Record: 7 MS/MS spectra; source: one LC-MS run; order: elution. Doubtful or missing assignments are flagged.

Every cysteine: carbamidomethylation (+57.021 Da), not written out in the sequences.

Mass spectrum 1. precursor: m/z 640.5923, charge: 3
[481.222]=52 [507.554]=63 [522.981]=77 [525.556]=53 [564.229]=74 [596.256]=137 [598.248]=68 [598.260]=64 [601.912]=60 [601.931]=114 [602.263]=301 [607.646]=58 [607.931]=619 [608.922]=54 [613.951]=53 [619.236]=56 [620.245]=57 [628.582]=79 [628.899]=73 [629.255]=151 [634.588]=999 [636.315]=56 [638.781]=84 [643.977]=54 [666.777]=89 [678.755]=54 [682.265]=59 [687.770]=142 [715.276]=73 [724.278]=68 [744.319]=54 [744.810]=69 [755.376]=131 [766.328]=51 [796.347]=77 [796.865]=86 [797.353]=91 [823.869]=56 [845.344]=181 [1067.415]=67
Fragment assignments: 766.33 (y6); 619.24 (y10^2+); 687.77 (y11^2+); 744.32 (y12^2+); 525.56 (y13^3+); 845.34 (y14^2+); 1067.42 (b9); 755.38 (y7-98); 638.78 (y11-98^2+); 678.76 (y11-18^2+); 796.35 (y14-98^2+); 724.28 (b13-98^2+); 607.93 (precursor-98^3+); 634.59 (precursor-18^3+)
Call: ETDSIHSCHSSHS[Phospho]LSR
How sure: 40%
Other possibilities: ETDSIHSCHSS[Phospho]HSLSR (35%); ETDSIHSCHSSHSLS[Phospho]R (15%)

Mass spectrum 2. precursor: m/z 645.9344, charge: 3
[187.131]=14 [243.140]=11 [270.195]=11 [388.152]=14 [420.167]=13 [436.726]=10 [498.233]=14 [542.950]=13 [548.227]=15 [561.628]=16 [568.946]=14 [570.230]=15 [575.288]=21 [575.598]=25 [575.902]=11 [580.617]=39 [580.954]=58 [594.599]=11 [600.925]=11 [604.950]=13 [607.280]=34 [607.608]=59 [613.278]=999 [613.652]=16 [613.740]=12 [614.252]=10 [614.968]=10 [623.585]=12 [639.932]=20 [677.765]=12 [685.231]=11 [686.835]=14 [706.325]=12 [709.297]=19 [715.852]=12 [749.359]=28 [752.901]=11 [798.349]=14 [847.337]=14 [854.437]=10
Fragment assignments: 847.34 (y13^2+); 709.30 (b7); 548.23 (b10^2+); 436.73 (y7-98^2+); 798.35 (y13-98^2+); 498.23 (b6-98); 706.33 (b13-98^2+); 613.28 (precursor-98^3+); 639.93 (precursor-18^3+); 270.20 (internal RL)
Call: GGKS[Phospho]GELEQEEERLS[Phospho]K
How sure: 90%
Modified residues: phosphorylation on S4 and phosphorylation on S15; Error: -10.8 ppm; Matched intensity: 67%; Bond coverage: 3 of 15; Stretches of unproven order: G1-K3, S4-L7, E8-E10, E11-K16

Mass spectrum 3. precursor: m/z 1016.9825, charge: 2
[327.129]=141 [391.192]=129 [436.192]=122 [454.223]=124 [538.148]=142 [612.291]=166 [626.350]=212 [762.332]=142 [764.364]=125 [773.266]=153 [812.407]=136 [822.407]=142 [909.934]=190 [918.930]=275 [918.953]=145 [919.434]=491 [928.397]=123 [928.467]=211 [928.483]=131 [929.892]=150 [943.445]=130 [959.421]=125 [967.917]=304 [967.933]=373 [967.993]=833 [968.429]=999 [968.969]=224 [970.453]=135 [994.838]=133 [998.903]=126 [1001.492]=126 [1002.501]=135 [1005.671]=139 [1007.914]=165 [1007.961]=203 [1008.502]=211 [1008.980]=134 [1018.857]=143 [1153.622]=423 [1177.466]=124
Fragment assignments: 928.47 (y8); 1153.62 (y10); 764.36 (b14-18^2+); 967.99 (precursor-98^2+); 1007.96 (precursor-18^2+)
Call: APESQSVT[Phospho]PKPLETEPSR
How sure: 35%
Other possibilities: APESQS[Phospho]VTPKPLETEPSR (15%); APES[Phospho]QSVTPKPLETEPSR (10%)

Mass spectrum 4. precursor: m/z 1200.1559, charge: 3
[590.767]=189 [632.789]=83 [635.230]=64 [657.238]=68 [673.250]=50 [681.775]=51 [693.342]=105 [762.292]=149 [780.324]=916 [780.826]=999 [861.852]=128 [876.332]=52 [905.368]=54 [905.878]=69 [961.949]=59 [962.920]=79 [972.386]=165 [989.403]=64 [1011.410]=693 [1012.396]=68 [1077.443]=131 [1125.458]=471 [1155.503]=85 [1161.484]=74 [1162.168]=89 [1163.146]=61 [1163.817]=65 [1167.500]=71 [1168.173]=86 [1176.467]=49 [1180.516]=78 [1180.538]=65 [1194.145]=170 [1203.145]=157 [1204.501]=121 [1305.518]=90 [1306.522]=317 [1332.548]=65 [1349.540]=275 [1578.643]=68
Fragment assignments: 693.34 (y7); 1180.54 (y12); 590.77 (y12^2+); 780.32 (y15^2+); 861.85 (y16^2+); 905.37 (y17^2+); 1011.41 (y19^2+); 1125.46 (y21^2+); 1204.50 (y23^2+); 1305.52 (y25^2+); 762.29 (b7); 876.33 (b8); 989.40 (b9); 1349.54 (b13); 1155.50 (y23-98^2+); 972.39 (b9-17); 1167.50 (precursor-98^3+); 1194.15 (precursor-18^3+); 780.83 (y15^2+ M+1)
Call: SNDSTEQNLSDGTPMPDSYPTT[Phospho]PSSTDAATSESK
How sure: 60%
Other possibilities: SNDSTEQNLSDGTPMPDSYPT[Phospho]TPSSTDAATSESK (20%)

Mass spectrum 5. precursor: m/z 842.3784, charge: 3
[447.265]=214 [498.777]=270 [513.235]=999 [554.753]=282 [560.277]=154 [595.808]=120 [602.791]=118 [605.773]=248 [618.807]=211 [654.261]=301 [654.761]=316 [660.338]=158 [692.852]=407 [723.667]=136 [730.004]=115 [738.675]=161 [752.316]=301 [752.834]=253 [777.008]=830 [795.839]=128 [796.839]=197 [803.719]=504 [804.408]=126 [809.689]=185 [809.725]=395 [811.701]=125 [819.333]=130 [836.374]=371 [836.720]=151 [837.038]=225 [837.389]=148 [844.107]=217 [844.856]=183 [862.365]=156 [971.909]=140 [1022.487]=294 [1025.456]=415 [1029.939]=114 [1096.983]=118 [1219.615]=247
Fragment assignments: 1025.46 (y9); 513.24 (y9^2+); 654.26 (y11^2+); 752.32 (y13^2+); 795.84 (y14^2+); 777.01 (y20^3+); 447.27 (b4); 804.41 (b7); 1022.49 (b9); 560.28 (b10^2+); 660.34 (b12^2+); 971.91 (b17^2+); 554.75 (y10-98^2+); 809.73 (precursor-98^3+); 836.37 (precursor-18^3+); 836.72 (precursor-17^3+); 654.76 (y11^2+ M+1)
Call: VPHLEEVMSPVTT[Phospho]PTDEDVGHR
How sure: 85%
Modified residues: phosphorylation on T13; Error: -6.8 ppm; Matched intensity: 55%; Bond coverage: 10 of 21; Stretches of unproven order: V1-P2, H3-L4, E5-V7, P14-E17, D18-R22

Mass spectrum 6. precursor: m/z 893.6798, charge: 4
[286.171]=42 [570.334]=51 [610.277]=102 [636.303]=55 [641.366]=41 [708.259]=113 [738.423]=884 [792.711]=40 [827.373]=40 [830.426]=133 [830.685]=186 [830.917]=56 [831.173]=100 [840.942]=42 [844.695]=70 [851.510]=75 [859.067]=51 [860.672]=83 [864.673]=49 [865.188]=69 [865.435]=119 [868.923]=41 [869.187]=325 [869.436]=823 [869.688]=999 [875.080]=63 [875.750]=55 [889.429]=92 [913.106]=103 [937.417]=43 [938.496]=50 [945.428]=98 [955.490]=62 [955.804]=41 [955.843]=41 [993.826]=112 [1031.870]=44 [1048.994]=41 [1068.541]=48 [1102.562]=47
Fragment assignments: 570.33 (y6); 641.37 (y7); 738.42 (y8); 851.51 (y9); 955.49 (y27^3+); 993.83 (y28^3+); 708.26 (b6); 945.43 (b25^3+); 610.28 (b6-98); 636.30 (b11-98^2+); 869.19 (precursor-98^4+); 889.43 (precursor-17^4+); 869.44 (precursor-98^4+ M+1); 869.69 (precursor-98^4+ M+2)
Call: SS[Phospho]PQLDPLRKS[Phospho]PTMEQAVQTASAHLPAPAAVGR
How sure: 25%
Other possibilities: S[Phospho]SPQLDPLRKS[Phospho]PTMEQAVQTASAHLPAPAAVGR (10%); SS[Phospho]PQLDPLRKSPTMEQAVQTAS[Phospho]AHLPAPAAVGR (10%)

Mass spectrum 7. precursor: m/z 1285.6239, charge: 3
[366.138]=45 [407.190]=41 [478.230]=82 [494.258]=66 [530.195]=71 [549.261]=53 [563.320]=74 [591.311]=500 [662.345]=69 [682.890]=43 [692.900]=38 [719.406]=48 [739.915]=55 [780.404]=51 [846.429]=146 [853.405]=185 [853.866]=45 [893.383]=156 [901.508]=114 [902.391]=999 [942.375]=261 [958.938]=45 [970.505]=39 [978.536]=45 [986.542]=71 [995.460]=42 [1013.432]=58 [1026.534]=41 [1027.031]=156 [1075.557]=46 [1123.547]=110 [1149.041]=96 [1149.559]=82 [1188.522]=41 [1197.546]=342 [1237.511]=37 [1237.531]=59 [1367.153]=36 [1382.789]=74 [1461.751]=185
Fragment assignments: 549.26 (y5); 662.35 (y6); 846.43 (y8); 1013.43 (y9); 853.87 (y16^2+); 902.39 (y17^2+); 958.94 (y18^2+); 1197.55 (y23^2+); 1123.55 (b11); 1461.75 (b15); 1026.53 (b21^2+); 853.41 (y17-98^2+); 893.38 (y17-18^2+); 407.19 (internal PPPD); 478.23 (internal PPPDA); 494.26 (internal PPDAL); 563.32 (internal PPPSAL); 591.31 (internal PPPDAL)
Call: KPPGT[Phospho]PPPSALPLGAPPPDALPPGPTPEDS[Phospho]PSLETGSR
How sure: 60%
Other possibilities: KPPGTPPPS[Phospho]ALPLGAPPPDALPPGPTPEDS[Phospho]PSLETGSR (30%)

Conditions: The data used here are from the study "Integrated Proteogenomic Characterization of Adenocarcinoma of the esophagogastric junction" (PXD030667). Sample organism: Homo sapiens. Proteins were digested with trypsin. The instrument in this experiment was autoflex.